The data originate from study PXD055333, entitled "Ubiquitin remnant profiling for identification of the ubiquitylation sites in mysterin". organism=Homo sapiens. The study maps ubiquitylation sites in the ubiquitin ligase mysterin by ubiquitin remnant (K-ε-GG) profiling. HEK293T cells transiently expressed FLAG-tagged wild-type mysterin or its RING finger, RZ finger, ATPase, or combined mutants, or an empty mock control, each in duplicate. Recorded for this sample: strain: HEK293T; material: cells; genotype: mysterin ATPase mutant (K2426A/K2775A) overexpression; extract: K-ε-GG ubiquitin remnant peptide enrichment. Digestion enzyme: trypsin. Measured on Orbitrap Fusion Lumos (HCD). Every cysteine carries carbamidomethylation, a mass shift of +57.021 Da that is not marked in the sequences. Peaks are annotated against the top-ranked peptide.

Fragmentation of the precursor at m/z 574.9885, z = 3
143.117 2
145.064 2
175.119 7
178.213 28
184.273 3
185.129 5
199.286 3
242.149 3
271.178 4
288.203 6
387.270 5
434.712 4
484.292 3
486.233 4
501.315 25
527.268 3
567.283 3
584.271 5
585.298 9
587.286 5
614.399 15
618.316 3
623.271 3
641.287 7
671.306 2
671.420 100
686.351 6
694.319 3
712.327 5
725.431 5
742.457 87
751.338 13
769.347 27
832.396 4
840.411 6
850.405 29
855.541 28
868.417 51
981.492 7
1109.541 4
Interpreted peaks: 175.119 is y1, 288.203 is y2, 387.270 is y3, 501.315 is y4, 614.399 is y5, 671.420 is y6, 742.457 is y7, 855.541 is y8, 641.287 is b5, 712.327 is b6, 769.347 is b7, 868.417 is b8, 434.712 is b8++, 981.492 is b9, 271.178 is y2-NH3, 484.292 is y4-NH3, 725.431 is y7-NH3, 694.319 is b6-H2O, 751.338 is b7-H2O, 850.405 is b8-H2O, 185.129 is int(IA), 242.149 is int(IAG), 486.233 is int(K(gg)DAG)
First choice: (pyro)-QATK(gg)DAGVIAGLNVLR
P(correct): 99%
Mods: cyclisation to pyroglutamate on the N-terminus and a diglycine remnant of ubiquitin on K4
Molecular formula: C74H127N23O24
Monoisotopic mass: 1721.9424 Da
Precursor error: +0.7 ppm
Bonds covered: 11 of 15
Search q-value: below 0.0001
Residues whose order the peaks leave open: Q1-D5